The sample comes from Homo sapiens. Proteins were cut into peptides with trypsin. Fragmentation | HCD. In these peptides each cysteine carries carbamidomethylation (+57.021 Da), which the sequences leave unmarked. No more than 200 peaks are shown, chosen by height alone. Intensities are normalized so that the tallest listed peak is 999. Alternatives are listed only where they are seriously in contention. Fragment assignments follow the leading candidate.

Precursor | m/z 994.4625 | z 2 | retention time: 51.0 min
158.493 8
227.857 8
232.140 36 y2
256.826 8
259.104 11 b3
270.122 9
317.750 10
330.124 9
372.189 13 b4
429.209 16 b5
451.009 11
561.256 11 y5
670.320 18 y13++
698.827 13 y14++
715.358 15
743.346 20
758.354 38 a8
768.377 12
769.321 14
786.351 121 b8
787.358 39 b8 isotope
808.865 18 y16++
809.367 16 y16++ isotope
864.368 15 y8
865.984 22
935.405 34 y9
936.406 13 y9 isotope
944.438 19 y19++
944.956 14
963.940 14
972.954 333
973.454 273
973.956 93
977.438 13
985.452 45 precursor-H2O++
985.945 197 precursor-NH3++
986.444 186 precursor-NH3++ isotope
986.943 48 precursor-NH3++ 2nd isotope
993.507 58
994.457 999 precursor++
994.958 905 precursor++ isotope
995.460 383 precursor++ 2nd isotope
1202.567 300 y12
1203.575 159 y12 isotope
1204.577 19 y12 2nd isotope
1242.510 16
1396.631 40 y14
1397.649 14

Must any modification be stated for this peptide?
Yes, the following: carbamylation on the N-terminus.

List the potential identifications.
(carb)-GTGLGYGHPGLASSEEAEGR
Probability correct: 0.99

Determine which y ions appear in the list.
y2, y5, y8, y9, y12, y13, y14, y16 and y19.

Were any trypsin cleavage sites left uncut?
There are none.

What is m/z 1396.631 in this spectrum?
The peak at m/z 1396.631 is assigned to y14, which represents the last 14 residues (GHPGLASSEEAEGR), charge 1+.